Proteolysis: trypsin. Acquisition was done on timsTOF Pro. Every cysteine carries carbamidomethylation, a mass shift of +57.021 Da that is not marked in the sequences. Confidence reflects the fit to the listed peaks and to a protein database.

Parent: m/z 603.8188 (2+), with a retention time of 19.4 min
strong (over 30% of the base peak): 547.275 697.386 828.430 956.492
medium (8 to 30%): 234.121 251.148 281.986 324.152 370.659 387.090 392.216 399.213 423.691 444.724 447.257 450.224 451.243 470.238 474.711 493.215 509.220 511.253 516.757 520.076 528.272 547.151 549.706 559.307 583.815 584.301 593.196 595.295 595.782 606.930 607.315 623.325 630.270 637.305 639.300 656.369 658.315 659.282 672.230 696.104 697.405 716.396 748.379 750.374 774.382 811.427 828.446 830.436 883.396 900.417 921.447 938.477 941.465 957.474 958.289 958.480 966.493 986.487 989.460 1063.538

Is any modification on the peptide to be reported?
No, nothing to report.

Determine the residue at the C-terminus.
K, lysine.

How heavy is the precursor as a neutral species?
1205.623 Da, found by subtracting 1.00728 from the m/z and multiplying the difference by 2.

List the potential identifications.
IHQMLHQATK
Est. probability: 99%

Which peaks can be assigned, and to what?
547.275 is y9^2, 956.492 is y8, 941.465 is b8-H2O, 444.724 is b7^2, 584.301 is y5, 938.477 is y8-H2O, 623.325 is b5, 828.446 is y7, 251.148 is b2, 595.295 is prec-NH3^2, 493.215 is b4-NH3, 447.257 is y4, 811.427 is y7-NH3, 470.238 is y8-NH3^2, 697.405 is y6

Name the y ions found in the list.
y4, y5, y6, y7, y8 and y9.